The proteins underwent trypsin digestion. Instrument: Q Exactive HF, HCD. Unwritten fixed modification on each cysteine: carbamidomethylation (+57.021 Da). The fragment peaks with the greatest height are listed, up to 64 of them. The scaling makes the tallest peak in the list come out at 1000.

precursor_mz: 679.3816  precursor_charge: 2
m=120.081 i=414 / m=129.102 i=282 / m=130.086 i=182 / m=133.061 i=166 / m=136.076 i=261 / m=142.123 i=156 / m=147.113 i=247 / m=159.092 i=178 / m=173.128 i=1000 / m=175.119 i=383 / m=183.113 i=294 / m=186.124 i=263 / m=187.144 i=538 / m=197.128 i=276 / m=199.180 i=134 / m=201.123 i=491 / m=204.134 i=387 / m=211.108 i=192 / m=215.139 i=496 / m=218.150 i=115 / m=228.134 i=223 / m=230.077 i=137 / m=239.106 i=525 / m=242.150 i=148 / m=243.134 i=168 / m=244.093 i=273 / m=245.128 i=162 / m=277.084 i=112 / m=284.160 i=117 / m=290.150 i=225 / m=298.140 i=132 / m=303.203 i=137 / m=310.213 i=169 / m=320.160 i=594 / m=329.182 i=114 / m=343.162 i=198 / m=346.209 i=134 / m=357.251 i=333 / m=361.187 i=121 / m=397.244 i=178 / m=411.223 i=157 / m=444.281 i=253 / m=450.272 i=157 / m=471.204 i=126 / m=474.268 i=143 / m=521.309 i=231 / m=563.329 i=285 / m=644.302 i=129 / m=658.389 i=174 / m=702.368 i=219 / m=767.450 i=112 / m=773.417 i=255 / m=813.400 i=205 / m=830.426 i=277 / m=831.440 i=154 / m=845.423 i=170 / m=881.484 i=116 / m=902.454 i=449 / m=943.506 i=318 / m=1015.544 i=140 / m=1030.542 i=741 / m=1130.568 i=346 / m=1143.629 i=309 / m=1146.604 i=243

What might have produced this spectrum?
LTISLQEESPLK [high, 99%]

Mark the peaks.
y1 at 147.113 | y3 at 357.251 | y4 at 444.281 | y6 at 702.368 | y7 at 830.426 | y8 at 943.506 | y9 at 1030.542 | y10 at 1143.629 | b2 at 215.139 | y1-18 at 129.102 | y1-17 at 130.086 | y7-17 at 813.400 | b2-18 at 197.128 | b3-18 at 310.213 | b4-18 at 397.244 | a2 at 187.144 | internal SLQ at 329.182

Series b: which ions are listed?
b2.